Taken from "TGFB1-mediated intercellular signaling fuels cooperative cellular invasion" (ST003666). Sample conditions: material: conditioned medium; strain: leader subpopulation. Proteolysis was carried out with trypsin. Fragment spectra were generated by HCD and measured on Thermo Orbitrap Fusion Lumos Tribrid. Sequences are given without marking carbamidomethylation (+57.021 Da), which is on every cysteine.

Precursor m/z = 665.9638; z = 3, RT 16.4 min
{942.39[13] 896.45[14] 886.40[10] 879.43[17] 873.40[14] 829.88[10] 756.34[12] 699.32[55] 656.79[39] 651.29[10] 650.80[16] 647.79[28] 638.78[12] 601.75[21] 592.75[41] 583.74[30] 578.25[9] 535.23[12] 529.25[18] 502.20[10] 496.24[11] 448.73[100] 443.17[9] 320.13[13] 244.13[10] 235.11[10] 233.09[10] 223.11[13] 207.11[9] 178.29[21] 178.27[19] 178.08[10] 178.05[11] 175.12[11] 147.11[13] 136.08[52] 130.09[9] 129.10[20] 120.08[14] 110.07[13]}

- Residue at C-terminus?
  R (arginine).

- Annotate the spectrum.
  120.08 [imm(F)] | 136.08 [imm(Y)] | 175.12 [y_1] | 207.11 [int. SF-28] | 223.11 [a_2] | 233.09 [b_2-18] | 235.11 [int. SF] | 320.13 [b_3-18] | 448.73 [y_7(2+)] | 502.20 [int. PAMSD] | 529.25 [y_4] | 650.80 [y_11(2+)] | 699.32 [y_12(2+)] | 756.34 [y_13(2+)] | 829.88 [y_14(2+)] | 873.40 [y_15(2+)] | 879.43 [y_7-17] | 896.45 [y_7]

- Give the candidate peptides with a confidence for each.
  #1 YSSFNPAMSDPNRPPCR, probability 0.99